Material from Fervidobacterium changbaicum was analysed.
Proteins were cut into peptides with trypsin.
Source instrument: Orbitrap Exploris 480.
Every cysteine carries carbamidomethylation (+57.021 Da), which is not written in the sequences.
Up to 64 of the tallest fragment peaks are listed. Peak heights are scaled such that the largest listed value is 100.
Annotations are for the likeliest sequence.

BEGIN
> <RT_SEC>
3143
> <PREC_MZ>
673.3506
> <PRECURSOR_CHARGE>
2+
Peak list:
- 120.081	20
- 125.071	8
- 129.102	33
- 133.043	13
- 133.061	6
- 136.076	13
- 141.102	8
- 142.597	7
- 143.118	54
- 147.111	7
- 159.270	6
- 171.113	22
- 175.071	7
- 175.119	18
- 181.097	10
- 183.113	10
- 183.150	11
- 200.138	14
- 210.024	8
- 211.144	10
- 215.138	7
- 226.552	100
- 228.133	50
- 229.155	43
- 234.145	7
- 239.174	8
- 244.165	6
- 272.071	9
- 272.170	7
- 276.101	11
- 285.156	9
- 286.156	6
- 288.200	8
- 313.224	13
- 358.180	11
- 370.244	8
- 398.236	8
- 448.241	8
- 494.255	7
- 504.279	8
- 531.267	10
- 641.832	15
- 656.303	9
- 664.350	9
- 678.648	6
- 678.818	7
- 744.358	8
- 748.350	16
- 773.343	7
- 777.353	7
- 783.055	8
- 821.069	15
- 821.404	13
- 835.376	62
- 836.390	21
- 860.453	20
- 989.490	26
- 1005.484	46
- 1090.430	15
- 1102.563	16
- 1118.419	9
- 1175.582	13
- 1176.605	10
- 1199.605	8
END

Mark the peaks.
147.11: y_1 +K, 234.15: y_2 +S, 448.24: y_4 +DV, 748.35: y_7 +GQD, 835.38: y_8 +S, 1005.48: y_10 +GI, 1175.58: y_12 +GL, 171.11: b_2 +GI, 228.13: b_3 +G, 398.24: b_5 +LG, 1199.61: b_13, 129.10: y_1-H2O, 143.12: a_2, 200.14: a_3, 370.24: a_5, 664.35: precursor-H2O++

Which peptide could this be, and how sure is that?
GIGLGISGQDDVSK - very strong

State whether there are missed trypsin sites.
There are none.